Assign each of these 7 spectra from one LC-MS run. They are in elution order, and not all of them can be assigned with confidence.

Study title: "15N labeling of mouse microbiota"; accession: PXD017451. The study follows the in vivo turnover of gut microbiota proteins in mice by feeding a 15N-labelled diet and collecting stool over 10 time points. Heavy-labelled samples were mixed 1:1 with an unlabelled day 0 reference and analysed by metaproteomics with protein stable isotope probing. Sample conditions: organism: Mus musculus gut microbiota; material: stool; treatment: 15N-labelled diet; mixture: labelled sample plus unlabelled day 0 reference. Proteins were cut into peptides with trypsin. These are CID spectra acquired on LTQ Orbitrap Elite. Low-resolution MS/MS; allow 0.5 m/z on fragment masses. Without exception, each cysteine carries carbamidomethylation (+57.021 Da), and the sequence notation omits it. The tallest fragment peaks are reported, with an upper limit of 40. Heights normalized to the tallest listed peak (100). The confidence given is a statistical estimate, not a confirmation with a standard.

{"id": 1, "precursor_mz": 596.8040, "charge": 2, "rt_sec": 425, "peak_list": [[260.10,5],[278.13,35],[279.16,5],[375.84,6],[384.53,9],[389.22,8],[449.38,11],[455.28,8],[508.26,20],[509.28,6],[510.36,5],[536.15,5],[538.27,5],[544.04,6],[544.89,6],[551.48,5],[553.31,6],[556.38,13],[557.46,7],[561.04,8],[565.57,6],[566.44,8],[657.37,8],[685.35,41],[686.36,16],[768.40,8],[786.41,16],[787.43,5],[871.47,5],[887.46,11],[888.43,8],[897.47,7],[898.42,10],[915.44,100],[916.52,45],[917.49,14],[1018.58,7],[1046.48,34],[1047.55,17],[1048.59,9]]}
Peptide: RVGAATETEMK
Probability correct: 99%
Other possibilities: none in contention
What each peak is:
  260.10 y2-18
  278.13 y2
  389.22 y3-18
  449.38 b9-18^2
  455.28 b5
  508.26 y4
  509.28 y4 13C
  538.27 b6-18
  556.38 b6
  657.37 a7
  685.35 b7
  686.36 b7 13C
  768.40 b8-18
  786.41 b8
  787.43 b8 13C
  887.46 a9
  897.47 b9-18
  898.42 b9-17
  915.44 b9
  916.52 b9 13C
  1046.48 b10
  1047.55 b10 13C

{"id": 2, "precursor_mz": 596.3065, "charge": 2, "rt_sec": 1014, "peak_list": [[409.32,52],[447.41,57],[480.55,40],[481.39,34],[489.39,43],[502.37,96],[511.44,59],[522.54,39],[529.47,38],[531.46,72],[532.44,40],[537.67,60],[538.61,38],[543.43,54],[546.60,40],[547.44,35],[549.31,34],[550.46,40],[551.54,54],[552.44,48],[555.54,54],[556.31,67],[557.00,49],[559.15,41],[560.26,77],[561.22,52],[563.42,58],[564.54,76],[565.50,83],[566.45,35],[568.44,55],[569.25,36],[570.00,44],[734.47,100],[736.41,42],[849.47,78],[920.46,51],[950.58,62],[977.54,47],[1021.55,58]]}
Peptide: VAATDGVMAQTK
Probability correct: 99%
Other possibilities: none in contention
What each peak is:
  447.41 y4
  511.44 y10^2
  734.47 y7
  849.47 y8
  950.58 y9
  1021.55 y10

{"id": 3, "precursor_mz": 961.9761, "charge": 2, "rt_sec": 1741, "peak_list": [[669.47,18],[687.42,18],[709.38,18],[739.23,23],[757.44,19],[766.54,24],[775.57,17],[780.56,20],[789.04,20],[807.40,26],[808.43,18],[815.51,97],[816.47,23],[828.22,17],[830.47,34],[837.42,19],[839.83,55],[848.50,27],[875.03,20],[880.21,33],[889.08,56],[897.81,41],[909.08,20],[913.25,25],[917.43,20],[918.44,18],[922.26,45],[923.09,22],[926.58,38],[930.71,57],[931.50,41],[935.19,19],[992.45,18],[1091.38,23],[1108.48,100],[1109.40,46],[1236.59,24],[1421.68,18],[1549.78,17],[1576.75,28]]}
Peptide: NLQGENEGEDKGAIVTVK with a sodium ion in place of a proton (+21.982 Da); the site is not settled
Probability correct: 90%
Other possibilities: none in contention
What each peak is:
  669.47 y7-18
  687.42 y7
  775.57 y15-18^2
  789.04 b15^2
  807.40 b7
  808.43 b7 13C
  815.51 y8
  816.47 y8 13C
  848.50 y16^2
  889.08 b17^2
  930.71 y9
  1091.38 b10-17
  1108.48 b10
  1109.40 b10 13C
  1236.59 b11
  1549.78 y15-18
  1576.75 b15

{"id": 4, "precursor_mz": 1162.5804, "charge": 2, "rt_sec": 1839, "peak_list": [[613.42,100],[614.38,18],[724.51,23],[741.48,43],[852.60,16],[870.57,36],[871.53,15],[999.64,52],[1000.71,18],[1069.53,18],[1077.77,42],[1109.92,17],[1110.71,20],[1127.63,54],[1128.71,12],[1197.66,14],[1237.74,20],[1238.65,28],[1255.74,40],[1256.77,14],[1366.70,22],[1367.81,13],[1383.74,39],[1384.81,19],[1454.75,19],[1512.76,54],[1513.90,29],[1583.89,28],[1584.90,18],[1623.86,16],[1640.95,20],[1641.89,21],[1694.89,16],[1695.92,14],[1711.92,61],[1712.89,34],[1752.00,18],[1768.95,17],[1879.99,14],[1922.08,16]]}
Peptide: GLKEQQQEQQQEEQPLEVR
Probability correct: 99%
Other possibilities: none in contention
What each peak is:
  613.42 y5
  614.38 y5 13C
  724.51 y6-17
  741.48 y6
  852.60 y7-18
  870.57 y7
  871.53 y7 13C
  999.64 y8
  1000.71 y8 13C
  1069.53 b9
  1077.77 y17^2
  1127.63 y9
  1128.71 y9 13C
  1197.66 b10
  1237.74 y10-18
  1238.65 y10-17
  1255.74 y10
  1256.77 y10 13C
  1366.70 y11-17
  1367.81 y11-17 13C
  1383.74 y11
  1384.81 y11 13C
  1454.75 b12
  1512.76 y12
  1513.90 y12 13C
  1583.89 b13
  1584.90 b13 13C
  1623.86 y13-17
  1640.95 y13
  1641.89 y13 13C
  1694.89 b14-17
  1695.92 b14-17 13C
  1711.92 b14
  1712.89 b14 13C
  1768.95 y14
  1879.99 y15-17
  1922.08 b16

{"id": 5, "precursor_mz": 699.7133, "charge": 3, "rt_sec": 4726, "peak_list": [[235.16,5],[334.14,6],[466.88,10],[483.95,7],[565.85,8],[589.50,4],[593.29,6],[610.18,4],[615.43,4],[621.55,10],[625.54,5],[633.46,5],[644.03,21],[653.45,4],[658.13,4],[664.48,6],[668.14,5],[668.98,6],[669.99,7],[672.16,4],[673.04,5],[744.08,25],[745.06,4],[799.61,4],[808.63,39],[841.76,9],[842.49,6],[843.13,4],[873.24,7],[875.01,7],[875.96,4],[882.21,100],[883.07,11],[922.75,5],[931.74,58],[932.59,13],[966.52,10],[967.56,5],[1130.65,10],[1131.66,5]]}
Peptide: AYVFESLRPTPELSFALR picked at isotope +1
Probability correct: 90%
Other possibilities: none in contention
What each peak is:
  235.16 b2
  334.14 b3
  466.88 y8^2
  483.95 b8^2
  565.85 y10^2
  593.29 y5
  610.18 b5
  621.55 y16^3
  644.03 y11^2
  744.08 y13^2
  799.61 y14-18^2
  808.63 y14^2
  882.21 y15^2
  931.74 y16^2
  966.52 b8
  967.56 b8 13C
  1130.65 y10
  1131.66 y10 13C

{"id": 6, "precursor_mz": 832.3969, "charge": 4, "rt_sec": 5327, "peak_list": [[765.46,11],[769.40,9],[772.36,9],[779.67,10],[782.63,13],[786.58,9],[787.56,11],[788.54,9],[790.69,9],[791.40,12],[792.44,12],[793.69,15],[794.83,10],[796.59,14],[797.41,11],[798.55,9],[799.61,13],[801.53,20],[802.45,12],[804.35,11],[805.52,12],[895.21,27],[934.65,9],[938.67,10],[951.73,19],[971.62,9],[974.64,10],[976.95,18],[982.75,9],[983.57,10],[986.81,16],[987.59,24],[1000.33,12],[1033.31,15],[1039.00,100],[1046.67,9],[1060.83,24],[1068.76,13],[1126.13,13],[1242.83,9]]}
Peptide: DRDIAMVFQNYALYPHMSVYDNM(+15.99)AFGLK picked at isotope +1
Probability correct: 60%
Other possibilities: DRDIAMVFQNYALYPHMSVYDN(+0.98)M(+15.99)AFGLK, probability 15%; DRDIAMVFQNYALYPHM(+15.99)SVYDNMAFGLK picked at isotope +1, probability 15%
What each peak is for the leading candidate:
  769.40 b13^2
  796.59 y7
  801.53 b7
  802.45 b7 13C
  895.21 y15^2
  951.73 y16^2

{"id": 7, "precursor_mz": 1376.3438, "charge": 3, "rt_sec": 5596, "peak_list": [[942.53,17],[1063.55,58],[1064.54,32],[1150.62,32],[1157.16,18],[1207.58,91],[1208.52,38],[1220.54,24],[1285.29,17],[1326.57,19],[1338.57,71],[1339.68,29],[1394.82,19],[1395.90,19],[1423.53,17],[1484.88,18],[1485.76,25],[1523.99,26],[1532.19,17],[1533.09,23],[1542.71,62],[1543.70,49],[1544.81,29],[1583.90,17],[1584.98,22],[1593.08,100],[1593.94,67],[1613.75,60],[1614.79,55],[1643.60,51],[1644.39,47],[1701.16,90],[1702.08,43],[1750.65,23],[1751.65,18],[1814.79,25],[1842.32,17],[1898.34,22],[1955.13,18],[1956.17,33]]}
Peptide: DGVIQQVDTPQNLYDKPQNLFVAGFMGSPQMNFLDAK picked at isotope +1
Probability correct: 85%
Other possibilities: none in contention
What each peak is:
  1063.55 y9
  1064.54 y9 13C
  1150.62 y10
  1207.58 y11
  1208.52 y11 13C
  1220.54 y22^2
  1338.57 y12
  1339.68 y12 13C
  1394.82 b25^2
  1485.76 y13
  1532.19 b28^2
  1542.71 y14
  1543.70 y14 13C
  1613.75 y15
  1614.79 y15 13C
  1814.79 b16
  1955.13 b35^2